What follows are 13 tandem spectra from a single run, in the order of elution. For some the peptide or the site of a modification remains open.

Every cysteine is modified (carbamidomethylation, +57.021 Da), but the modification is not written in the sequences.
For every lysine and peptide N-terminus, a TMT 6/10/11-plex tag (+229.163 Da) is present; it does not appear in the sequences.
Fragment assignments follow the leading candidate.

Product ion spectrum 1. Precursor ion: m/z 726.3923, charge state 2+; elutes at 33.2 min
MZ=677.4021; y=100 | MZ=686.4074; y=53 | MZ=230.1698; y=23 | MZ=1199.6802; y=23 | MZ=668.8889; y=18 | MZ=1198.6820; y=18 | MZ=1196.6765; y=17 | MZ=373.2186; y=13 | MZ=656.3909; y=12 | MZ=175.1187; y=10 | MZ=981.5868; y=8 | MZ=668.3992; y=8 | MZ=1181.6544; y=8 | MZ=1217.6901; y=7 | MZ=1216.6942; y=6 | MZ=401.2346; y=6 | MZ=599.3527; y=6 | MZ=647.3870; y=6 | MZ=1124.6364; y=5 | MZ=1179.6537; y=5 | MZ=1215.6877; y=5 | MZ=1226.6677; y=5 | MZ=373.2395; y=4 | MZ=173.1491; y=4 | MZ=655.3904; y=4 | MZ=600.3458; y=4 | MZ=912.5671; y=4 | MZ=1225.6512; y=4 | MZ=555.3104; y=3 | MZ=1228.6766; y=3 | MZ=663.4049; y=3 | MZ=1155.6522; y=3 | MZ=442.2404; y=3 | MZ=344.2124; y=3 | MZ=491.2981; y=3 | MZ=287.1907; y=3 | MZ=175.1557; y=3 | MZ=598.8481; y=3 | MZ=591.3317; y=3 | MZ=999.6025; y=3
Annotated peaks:
175.12,y1
373.22,y3
287.19,b1
344.21,b2
401.23,b3
555.31,b5
912.57,b6
442.24,y4-H3PO4
981.59,b7-H3PO4
491.30,b7-H3PO4^2+
373.24,a3
677.40,parent-H3PO4^2+
230.17,whole tag
Peptide call: GGGPGKS[Phospho]PTR
Estimated probability: 0.99
Mods: phosphorylation on S7; Monoisotopic mass: 1450.7699 Da; Protein's organism: Homo sapiens; Order not fixed by the main ion series: P4-G5, P8-T9

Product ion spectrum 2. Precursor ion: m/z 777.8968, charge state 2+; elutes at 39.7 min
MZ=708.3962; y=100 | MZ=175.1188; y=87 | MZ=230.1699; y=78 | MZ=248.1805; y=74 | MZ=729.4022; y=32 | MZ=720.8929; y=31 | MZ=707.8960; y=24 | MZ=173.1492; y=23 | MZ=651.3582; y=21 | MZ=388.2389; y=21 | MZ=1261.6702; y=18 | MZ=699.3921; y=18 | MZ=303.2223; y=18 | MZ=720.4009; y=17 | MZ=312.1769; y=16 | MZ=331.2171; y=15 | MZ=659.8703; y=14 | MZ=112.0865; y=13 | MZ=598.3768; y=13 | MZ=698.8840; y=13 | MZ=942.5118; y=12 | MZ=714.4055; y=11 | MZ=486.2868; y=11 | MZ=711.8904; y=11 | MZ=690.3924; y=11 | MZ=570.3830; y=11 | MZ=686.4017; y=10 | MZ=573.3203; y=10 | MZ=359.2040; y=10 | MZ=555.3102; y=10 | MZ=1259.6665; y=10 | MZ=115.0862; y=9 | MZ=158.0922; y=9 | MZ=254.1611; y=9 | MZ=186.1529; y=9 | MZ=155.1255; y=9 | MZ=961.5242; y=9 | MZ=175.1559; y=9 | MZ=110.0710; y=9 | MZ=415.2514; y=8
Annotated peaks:
175.12,y1
331.22,b1
388.24,b2
598.38,b4
158.09,y1-NH3
942.51,b8-H3PO4
303.22,a1
570.38,a4
112.09,Imm-R-NH3
230.17,whole tag
Peptide call: TGPLSTSS[Phospho]PSRR
Estimated probability: 0.35
Other contenders: TGPLSTSSPS[Phospho]RR 0.25; TGPLSTS[Phospho]SPSRR 0.10; TGPLS[Phospho]TSSPSRR 0.10; none of these 0.20
The site of the modification is ambiguous.

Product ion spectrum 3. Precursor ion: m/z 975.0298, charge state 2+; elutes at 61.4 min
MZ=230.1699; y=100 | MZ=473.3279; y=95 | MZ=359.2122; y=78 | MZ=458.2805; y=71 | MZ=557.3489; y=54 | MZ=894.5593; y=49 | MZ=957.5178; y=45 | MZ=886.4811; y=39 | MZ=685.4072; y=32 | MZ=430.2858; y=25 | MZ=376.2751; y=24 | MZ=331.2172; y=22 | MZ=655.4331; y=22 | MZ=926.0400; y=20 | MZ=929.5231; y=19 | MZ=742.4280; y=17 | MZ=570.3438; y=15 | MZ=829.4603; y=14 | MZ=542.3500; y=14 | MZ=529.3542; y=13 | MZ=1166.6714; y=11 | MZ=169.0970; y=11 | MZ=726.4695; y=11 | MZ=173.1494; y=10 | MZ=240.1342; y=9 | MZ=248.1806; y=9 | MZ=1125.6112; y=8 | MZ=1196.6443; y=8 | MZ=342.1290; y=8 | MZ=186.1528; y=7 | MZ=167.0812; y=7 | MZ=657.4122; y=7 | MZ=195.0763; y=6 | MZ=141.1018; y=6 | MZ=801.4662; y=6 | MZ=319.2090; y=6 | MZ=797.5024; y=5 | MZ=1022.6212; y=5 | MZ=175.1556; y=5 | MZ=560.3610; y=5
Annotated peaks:
376.28,y1
473.33,y2
359.21,b1
458.28,b2
557.35,b3
685.41,b4
742.43,b5
829.46,b6
886.48,b7
957.52,b8
1125.61,b10
1196.64,b11
542.35,y3-H3PO4
655.43,y4-H3PO4
726.47,y5-H3PO4
797.50,y6-H3PO4
894.56,y7-H3PO4
1022.62,y9-H3PO4
1166.67,y11-H3PO4
331.22,a1
430.29,a2
529.35,a3
657.41,a4
801.47,a6
929.52,a8
926.04,parent-H3PO4^2+
141.10,int. AP-CO
169.10,int. AP
240.13,int. APA
230.17,whole tag
Peptide call: EVVQGSGAPAALS[Phospho]PK
Estimated probability: 0.99
Mods: phosphorylation on S13; Monoisotopic mass: 1948.0436 Da; Protein's organism: Homo sapiens; Order not fixed by the main ion series: P9-A10, L12-S13

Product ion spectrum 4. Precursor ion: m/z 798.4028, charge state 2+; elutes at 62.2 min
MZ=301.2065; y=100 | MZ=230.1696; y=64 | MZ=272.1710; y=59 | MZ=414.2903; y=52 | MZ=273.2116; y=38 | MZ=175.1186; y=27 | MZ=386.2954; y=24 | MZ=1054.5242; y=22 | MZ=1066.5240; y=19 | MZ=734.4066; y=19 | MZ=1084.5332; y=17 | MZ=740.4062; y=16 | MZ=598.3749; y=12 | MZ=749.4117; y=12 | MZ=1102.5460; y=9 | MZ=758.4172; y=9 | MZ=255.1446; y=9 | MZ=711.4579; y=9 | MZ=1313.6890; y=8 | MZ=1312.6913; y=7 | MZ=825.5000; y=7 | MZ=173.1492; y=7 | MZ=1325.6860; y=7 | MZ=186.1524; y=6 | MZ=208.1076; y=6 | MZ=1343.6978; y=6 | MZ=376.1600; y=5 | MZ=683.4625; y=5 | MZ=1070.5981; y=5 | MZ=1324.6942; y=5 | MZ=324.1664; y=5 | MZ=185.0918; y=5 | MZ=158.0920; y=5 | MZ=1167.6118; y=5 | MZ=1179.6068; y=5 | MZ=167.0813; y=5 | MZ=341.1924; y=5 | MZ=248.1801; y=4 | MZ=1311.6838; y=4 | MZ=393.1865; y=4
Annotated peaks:
175.12,y1
272.17,y2
301.21,b1
414.29,b2
598.37,b4
711.46,b5
825.50,b6
1070.60,b9
158.09,y1-NH3
255.14,y2-NH3
341.19,y3-H3PO4
1084.53,y11-H3PO4
273.21,a1
386.30,a2
683.46,a5
749.41,parent-H3PO4^2+
167.08,int. PS-H2O
185.09,int. PS
230.17,whole tag
Peptide call: ALPSLNTGSSS[Phospho]PR
Estimated probability: 0.98
Mods: phosphorylation on S11; Monoisotopic mass: 1594.7919 Da; Protein's organism: Homo sapiens; Order not fixed by the main ion series: P3-S4, T7-S9, S10-S11

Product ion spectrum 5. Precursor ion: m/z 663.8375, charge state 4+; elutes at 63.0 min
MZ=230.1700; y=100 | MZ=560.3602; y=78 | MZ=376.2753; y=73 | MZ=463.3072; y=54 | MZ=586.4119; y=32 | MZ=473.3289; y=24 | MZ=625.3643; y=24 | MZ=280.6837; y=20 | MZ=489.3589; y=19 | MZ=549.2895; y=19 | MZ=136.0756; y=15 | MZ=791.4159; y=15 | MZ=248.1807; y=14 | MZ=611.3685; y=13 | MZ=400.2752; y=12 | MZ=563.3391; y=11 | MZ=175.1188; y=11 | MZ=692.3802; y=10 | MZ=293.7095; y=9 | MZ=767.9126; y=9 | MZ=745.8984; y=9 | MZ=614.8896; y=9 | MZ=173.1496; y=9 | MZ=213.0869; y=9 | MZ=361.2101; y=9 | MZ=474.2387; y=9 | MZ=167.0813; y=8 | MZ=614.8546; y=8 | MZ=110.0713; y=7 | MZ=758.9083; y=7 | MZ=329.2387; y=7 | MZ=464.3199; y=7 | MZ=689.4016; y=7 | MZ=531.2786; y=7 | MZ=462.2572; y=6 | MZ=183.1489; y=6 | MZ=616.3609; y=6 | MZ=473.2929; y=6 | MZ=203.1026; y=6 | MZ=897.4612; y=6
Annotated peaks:
376.28,y1
463.31,y2
560.36,y3
280.68,y3^2+
689.40,y4
361.21,b1
462.26,b2
549.29,b3
791.42,b5
625.36,b7^2+
531.28,b3-H2O
616.36,b7-H2O^2+
767.91,b10-H3PO4^2+
230.17,whole tag
Peptide call: MTSLETKTS[Phospho]DTETEPSK
Estimated probability: 0.50
Other contenders: MTSLETKT[Phospho]SDTETEPSK 0.25; MTSLET[Phospho]KTSDTETEPSK 0.10; MTSLETKTSDT[Phospho]ETEPSK 0.05
The site of the modification is ambiguous.
Protein's organism: Homo sapiens

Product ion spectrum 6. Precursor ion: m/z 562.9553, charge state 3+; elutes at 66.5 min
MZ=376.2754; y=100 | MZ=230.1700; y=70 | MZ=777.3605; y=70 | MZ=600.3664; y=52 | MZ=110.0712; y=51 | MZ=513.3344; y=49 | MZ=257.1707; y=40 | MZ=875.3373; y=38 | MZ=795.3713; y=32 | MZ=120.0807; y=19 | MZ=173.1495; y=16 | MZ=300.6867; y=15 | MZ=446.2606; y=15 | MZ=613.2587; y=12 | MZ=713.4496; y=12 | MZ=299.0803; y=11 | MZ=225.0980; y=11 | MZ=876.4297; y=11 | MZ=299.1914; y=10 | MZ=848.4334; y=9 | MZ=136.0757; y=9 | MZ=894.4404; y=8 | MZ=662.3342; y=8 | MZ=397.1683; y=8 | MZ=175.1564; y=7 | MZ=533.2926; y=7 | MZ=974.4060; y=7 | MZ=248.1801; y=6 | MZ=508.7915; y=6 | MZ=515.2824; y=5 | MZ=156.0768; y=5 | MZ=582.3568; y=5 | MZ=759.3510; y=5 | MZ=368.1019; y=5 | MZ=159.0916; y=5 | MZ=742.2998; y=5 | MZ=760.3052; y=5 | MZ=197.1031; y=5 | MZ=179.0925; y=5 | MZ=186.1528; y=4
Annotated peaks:
376.28,y1
513.33,y2
257.17,y2^2+
600.37,y3
300.69,y3^2+
713.45,y4
397.17,b1
760.31,b4
875.34,b5
974.41,b6
582.36,y3-H2O
446.26,b2-H3PO4
533.29,b3-H3PO4
613.26,b3-H2O
662.33,b4-H3PO4
742.30,b4-H2O
777.36,b5-H3PO4
876.43,b6-H3PO4
197.10,int. SH-CO
225.10,int. SH
110.07,Imm-H
120.08,Imm-F
230.17,whole tag
Peptide call: S[Phospho]FSEDVISHK
Estimated probability: 0.99
Mods: phosphorylation on S1; Monoisotopic mass: 1685.8431 Da; Order not fixed by the main ion series: F2-E4

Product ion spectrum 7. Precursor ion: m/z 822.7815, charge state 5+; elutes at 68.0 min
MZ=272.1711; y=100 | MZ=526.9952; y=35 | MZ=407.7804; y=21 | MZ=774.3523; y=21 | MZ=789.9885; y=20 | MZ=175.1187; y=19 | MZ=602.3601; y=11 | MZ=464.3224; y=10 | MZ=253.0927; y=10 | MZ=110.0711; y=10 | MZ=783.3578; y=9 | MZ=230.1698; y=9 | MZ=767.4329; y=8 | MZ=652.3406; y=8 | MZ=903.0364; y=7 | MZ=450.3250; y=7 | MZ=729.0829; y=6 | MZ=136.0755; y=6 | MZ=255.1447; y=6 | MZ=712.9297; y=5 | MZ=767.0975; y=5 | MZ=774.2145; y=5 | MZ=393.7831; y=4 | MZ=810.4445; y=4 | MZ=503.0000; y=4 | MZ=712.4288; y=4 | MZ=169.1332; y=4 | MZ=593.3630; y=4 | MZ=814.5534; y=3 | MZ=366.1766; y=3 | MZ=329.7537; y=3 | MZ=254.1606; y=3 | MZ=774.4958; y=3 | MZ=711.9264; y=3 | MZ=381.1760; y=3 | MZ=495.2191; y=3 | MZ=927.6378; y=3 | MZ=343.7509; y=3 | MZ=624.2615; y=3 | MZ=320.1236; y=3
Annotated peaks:
175.12,y1
272.17,y2
343.75,b2^2+
814.55,b3
407.78,b3^2+
927.64,b4
464.32,b4^2+
789.99,b10^2+
527.00,b10^3+
903.04,b12^2+
602.36,b12^3+
254.16,y2-H2O
255.14,y2-NH3
253.09,int. HD
366.18,int. IHD
495.22,int. EIHD
652.34,int. PVSRPD
110.07,Imm-H
136.08,Imm-Y
230.17,whole tag
Peptide call: KVQIPVSRPDPEPVS[Phospho]DNEEDSY[Phospho]DEEIHDPR
Estimated probability: 0.20
Other contenders: KVQIPVSRPDPEPVSDNEEDS[Phospho]Y[Phospho]DEEIHDPR 0.20; KVQIPVSRPDPEPVS[Phospho]DNEEDS[Phospho]YDEEIHDPR 0.15; none of these 0.45
The site of the modification is ambiguous.

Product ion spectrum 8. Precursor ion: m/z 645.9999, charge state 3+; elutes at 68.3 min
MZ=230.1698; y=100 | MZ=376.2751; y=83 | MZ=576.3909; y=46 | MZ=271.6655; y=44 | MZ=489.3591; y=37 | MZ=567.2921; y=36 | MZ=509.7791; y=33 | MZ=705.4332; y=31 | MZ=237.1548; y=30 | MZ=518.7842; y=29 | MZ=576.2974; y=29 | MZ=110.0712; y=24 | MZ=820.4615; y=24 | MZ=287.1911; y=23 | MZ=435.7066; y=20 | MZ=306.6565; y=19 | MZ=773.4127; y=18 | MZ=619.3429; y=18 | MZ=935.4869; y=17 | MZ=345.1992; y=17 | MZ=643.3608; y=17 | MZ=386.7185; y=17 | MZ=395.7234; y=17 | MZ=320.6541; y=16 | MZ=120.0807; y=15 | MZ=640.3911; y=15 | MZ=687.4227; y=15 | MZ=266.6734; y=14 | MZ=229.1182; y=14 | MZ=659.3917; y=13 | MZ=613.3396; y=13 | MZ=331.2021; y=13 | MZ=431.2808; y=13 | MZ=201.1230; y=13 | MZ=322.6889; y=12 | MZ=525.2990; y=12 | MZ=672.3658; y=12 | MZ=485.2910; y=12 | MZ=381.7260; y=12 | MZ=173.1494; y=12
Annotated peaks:
376.28,y1
489.36,y2
576.39,y3
705.43,y4
820.46,y5
935.49,y6
237.15,b2^2+
320.65,b3^2+
687.42,y4-H2O
271.67,b3-H3PO4^2+
345.20,b4-H3PO4^2+
395.72,b5-H3PO4^2+
435.71,b5-H2O^2+
509.78,b7-H3PO4^2+
567.29,b8-H3PO4^2+
613.34,parent-H3PO4^3+
201.12,int. SL
229.12,int. LD
120.08,Imm-F
230.17,whole tag
Peptide call: SRS[Phospho]FTLDDESLK
Estimated probability: 0.90
Other contenders: S[Phospho]RSFTLDDESLK 0.10
The site of the modification is ambiguous.
Mods: phosphorylation on S3; Monoisotopic mass: 1934.9756 Da; Protein's organism: Homo sapiens; Order not fixed by the main ion series: S1-R2, F4-L6

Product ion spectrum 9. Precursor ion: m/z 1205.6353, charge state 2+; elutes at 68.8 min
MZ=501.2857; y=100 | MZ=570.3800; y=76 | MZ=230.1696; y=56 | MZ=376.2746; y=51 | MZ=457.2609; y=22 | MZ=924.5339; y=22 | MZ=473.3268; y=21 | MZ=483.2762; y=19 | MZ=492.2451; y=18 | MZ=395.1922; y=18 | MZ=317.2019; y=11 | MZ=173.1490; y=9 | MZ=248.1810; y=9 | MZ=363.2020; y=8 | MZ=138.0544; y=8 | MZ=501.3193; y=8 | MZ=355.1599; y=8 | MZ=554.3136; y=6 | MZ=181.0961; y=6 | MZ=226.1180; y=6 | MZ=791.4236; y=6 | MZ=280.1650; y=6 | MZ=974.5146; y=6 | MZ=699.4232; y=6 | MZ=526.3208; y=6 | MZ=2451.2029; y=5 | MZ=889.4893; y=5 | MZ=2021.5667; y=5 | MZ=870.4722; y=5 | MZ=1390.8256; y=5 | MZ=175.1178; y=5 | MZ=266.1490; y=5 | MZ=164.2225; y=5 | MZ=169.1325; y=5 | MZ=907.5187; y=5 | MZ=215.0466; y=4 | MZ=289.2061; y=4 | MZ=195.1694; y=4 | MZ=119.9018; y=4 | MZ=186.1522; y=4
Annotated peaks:
376.27,y1
473.33,y2
570.38,y3
699.42,y4
924.53,y6
317.20,b1
501.29,b3-H3PO4
289.21,a1
226.12,int. PQ
266.15,int. PPA
355.16,int. PQE
363.20,int. PPPA
395.19,int. PPAE
492.25,int. PPPAE
230.17,whole tag
Peptide call: STT[Phospho]PPPAEPVSLPQEPPK
Estimated probability: 0.75
Other contenders: ST[Phospho]TPPPAEPVSLPQEPPK 0.10; STTPPPAEPVS[Phospho]LPQEPPK 0.05
The site of the modification is ambiguous.
Protein's organism: Homo sapiens

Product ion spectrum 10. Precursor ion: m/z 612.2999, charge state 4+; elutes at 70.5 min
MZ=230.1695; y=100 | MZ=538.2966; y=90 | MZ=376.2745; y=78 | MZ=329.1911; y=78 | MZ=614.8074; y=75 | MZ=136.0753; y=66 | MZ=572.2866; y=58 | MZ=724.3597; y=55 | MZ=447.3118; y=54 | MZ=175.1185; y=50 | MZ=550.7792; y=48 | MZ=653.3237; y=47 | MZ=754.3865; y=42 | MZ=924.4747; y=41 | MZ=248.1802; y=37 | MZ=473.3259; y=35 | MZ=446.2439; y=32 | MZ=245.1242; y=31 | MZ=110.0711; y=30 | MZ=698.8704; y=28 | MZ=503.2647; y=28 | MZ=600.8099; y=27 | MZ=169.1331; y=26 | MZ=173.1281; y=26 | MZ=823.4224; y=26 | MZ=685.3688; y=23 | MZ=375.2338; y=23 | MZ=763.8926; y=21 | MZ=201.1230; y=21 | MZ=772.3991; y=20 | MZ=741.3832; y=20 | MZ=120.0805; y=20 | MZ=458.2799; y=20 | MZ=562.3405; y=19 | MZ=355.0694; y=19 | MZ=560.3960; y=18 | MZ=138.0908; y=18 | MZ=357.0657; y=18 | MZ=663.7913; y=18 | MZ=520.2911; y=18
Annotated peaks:
175.12,y1
375.23,y3
538.30,y4
653.32,y5
724.36,y6
823.42,y7
924.47,y8
446.24,b2
503.26,b3
663.79,b10^2+
245.12,y2-NH3
520.29,y4-H2O
572.29,b4-H3PO4
685.37,b5-H3PO4
772.40,b6-H3PO4
550.78,b9-H3PO4^2+
614.81,b10-H3PO4^2+
173.13,int. IS-CO
201.12,int. IS
136.08,Imm-Y
230.17,whole tag
Peptide call: TDGS[Phospho]ISGDRQPVTVADYISR
Estimated probability: 0.85
Other contenders: TDGSIS[Phospho]GDRQPVTVADYISR 0.10
The site of the modification is ambiguous.
Mods: phosphorylation on S4; Monoisotopic mass: 2445.1740 Da; Protein's organism: Homo sapiens; Order not fixed by the main ion series: T1-D2, S4-Q10, P11-V12, I18-S19

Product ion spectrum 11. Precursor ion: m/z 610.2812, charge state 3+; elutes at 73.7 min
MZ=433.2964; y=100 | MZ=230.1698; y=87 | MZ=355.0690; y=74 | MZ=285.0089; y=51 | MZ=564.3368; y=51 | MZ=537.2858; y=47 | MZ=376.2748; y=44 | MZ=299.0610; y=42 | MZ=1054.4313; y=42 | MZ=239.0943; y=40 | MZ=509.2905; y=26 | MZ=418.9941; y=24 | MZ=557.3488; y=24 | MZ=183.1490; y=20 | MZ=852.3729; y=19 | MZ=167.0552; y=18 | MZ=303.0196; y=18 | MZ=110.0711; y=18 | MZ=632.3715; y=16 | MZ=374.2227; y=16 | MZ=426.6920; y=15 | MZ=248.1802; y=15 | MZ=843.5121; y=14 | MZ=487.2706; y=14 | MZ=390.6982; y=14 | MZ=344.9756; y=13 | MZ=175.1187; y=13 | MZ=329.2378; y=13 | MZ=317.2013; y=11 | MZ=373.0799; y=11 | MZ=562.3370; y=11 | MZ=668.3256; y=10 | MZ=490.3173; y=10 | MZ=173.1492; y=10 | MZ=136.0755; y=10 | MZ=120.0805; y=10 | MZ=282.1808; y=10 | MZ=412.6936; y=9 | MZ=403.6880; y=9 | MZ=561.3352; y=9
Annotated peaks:
376.27,y1
433.30,y2
564.34,y3
317.20,b1
374.22,b2
537.29,b3
668.33,b4
852.37,b6-H3PO4
1054.43,b8-H3PO4
509.29,a3
136.08,Imm-Y
230.17,whole tag
Peptide call: SGYMS[Phospho]DSDLMGK
Estimated probability: 0.95
Mods: phosphorylation on S5; Monoisotopic mass: 1827.8190 Da; Protein's organism: Homo sapiens; Order not fixed by the main ion series: S5-L9

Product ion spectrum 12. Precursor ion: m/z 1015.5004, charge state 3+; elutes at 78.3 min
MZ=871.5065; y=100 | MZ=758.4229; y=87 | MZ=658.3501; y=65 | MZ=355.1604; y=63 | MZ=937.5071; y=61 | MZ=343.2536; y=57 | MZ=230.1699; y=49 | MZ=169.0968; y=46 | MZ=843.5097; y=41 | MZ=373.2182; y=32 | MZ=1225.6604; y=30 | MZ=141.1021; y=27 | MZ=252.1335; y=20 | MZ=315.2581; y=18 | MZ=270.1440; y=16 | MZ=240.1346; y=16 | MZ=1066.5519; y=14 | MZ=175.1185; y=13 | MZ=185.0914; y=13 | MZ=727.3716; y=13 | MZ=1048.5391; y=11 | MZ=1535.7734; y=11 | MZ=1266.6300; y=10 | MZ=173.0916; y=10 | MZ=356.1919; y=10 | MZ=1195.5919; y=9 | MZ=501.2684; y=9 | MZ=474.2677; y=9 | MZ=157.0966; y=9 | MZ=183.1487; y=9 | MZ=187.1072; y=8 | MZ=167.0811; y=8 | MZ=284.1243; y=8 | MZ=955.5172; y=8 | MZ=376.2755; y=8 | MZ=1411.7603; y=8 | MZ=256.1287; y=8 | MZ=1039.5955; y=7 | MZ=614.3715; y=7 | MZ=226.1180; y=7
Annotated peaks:
175.12,y1
373.22,y3
474.27,y4
658.35,y6
343.25,b1
614.37,b4
758.42,b6
871.51,b7
1039.60,b9
1225.66,b11
1411.76,b13
356.19,y3-NH3
727.37,y7-H3PO4
937.51,y9-H3PO4
1066.55,y10-H3PO4
1195.59,y11-H3PO4
1266.63,y12-H3PO4
1535.77,y15-H3PO4
315.26,a1
843.51,a7
141.10,int. PA-CO
157.10,int. PS-CO
167.08,int. PS-H2O
169.10,int. PA
173.09,int. AT
185.09,int. PS
187.11,int. VS
240.13,int. PAA
252.13,int. PAT-H2O
256.13,int. SPA
270.14,int. PAT
355.16,int. PAAD
230.17,whole tag
Peptide call: LPSSSGLPAADVSPATAEEPLS[Phospho]PSTPTR
Estimated probability: 0.90
Mods: phosphorylation on S22; Monoisotopic mass: 3043.4954 Da; Protein's organism: Homo sapiens; Order not fixed by the main ion series: P2-S4, S5-G6, P8-A9, A10-D11, V12-S13, P14-S22, P23-S24, P26-T27

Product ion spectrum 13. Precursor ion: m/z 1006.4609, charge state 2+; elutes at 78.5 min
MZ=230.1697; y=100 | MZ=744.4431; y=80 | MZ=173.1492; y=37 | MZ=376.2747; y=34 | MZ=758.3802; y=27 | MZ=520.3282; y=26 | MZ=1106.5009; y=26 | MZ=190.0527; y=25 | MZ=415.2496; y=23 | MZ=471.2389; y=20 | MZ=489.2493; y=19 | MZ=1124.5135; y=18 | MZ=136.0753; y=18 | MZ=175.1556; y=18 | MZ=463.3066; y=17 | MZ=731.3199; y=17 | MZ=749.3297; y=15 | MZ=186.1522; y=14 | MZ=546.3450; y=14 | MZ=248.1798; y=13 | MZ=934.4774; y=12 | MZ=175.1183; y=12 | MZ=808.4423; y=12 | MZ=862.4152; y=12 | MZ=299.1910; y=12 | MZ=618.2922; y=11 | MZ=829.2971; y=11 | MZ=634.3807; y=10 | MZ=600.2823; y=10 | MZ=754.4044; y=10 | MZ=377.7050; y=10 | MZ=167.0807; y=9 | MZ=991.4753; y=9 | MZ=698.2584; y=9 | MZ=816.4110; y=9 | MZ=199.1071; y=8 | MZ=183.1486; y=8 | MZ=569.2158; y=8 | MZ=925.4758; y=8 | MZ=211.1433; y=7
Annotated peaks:
376.27,y1
463.31,y2
808.44,y5
569.22,b3
698.26,b4
829.30,b5
546.35,y3-CH4SO
744.44,y5-CH4SO
471.24,b3-H3PO4
600.28,b4-H3PO4
731.32,b5-H3PO4
991.48,b7-H3PO4
1106.50,b8-H3PO4
230.17,whole tag
Peptide call: S[Phospho]GDEMIFDPTM[Oxidation]SK
Estimated probability: 0.99
Mods: phosphorylation on S1 and oxidation on M11; Monoisotopic mass: 2010.9085 Da; Protein's organism: Homo sapiens; Order not fixed by the main ion series: S1-D3, I6-D8, P9-M11

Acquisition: The sample was taken from Homo sapiens. The digesting enzyme was trypsin. Data were collected on Q Exactive.